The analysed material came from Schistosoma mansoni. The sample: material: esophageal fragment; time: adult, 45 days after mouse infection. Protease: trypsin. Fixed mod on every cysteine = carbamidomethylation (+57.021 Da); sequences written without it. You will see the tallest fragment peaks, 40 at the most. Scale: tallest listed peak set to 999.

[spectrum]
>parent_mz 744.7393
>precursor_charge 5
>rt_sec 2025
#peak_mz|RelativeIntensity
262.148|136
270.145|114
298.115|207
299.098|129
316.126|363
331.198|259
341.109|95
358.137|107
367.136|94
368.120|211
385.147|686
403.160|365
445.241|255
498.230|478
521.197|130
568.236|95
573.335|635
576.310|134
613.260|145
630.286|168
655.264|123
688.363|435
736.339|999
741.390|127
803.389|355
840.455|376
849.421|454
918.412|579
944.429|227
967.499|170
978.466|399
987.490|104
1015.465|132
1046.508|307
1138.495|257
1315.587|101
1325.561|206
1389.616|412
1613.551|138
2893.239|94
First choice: NNSSINQSNENYITAHEESVVNNDKDDDKNSPK - 0.90
Chemical formula: C150H235N47O64; Calculated mass: 3718.6579 Da; Error: +0.6 ppm; Share of listed intensity explained: 65%; Bond coverage: 11 of 32; Observed mass: 3718.660 Da; Order not fixed by the main ion series: N1-S3, I5-N6, Q7-V21, N22-D24, S31-K33
Peak assignments: y13-NH3^2 = 736.339; b4-H2O = 385.147; y5 = 573.335; y8 = 918.412; b5-H2O = 498.230; y6 = 688.363; y12 = 1389.616; b4 = 403.160; b3 = 316.126; y7 = 803.389; y9 = 1046.508; y3 = 331.198; y4 = 445.241; b3-H2O = 298.115; b6 = 630.286; b6-NH3 = 613.260; internal NENY = 521.197; b3-NH3 = 299.098; internal NEN = 358.137